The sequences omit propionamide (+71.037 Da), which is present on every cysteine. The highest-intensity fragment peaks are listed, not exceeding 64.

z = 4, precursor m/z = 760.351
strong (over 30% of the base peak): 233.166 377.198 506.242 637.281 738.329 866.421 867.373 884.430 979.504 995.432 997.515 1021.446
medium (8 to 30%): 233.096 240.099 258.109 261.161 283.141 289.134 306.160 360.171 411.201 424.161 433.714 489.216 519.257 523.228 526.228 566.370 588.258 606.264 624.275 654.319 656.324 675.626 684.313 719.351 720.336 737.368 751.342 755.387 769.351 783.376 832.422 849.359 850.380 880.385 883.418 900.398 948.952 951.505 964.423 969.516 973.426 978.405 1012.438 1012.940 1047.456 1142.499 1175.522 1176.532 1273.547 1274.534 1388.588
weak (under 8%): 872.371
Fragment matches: 233.096 int TM; 233.166 a2; 240.099 int QE-H2O; 258.109 int QE; 261.161 b2; 283.141 int PGQ; 289.134 y2-NH3; 306.160 y2; 360.171 y3-NH3; 377.198 y3; 411.201 int PGQQ; 433.714 b8-H2O(2+); 489.216 y4-NH3; 506.242 y4; 519.257 b5; 526.228 int PGQQD; 637.281 y5; 654.319 int PGQQDK; 656.324 b6; 737.368 b7-H2O; 738.329 y6; 755.387 b7; 849.359 y7-H2O; 866.421 b8-H2O; 867.373 y7; 880.385 y14(2+); 884.430 b8; 948.952 b17(2+); 969.516 a9; 978.405 y8-NH3; 979.504 b9-H2O; 995.432 y8; 997.515 b9; 1012.438 y17-H2O(2+); 1012.940 y17-NH3(2+); 1021.446 y17(2+); 1142.499 y9; 1273.547 y10
Interpretation: FLSNGHVT(+27.99)IPGQQDKDMFQETMEAMR (confidence 40%); else FLS(+27.99)NGHVTIPGQQDKDMFQETMEAMR (confidence 30%); else (+27.99)-FLSNGHVTIPGQQDKDMFQETMEAMR (confidence 15%); else another sequence or form (confidence 15%)
Protein match: Myosin-9 (MYH9, P35579)
Location: 302-327
Measured neutral mass: 3037.375 Da

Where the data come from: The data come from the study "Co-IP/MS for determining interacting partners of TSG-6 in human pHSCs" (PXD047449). The specimen is from Homo sapiens. Experimental condition: material: primary hepatic stellate cells; treatment: recombinant His-tagged TSG-6; time: 2 h; extract: anti-His tag co-immunoprecipitation. Proteins were subjected to digestion with trypsin. Peptides were fragmented with HCD and the spectra were recorded on Orbitrap Fusion.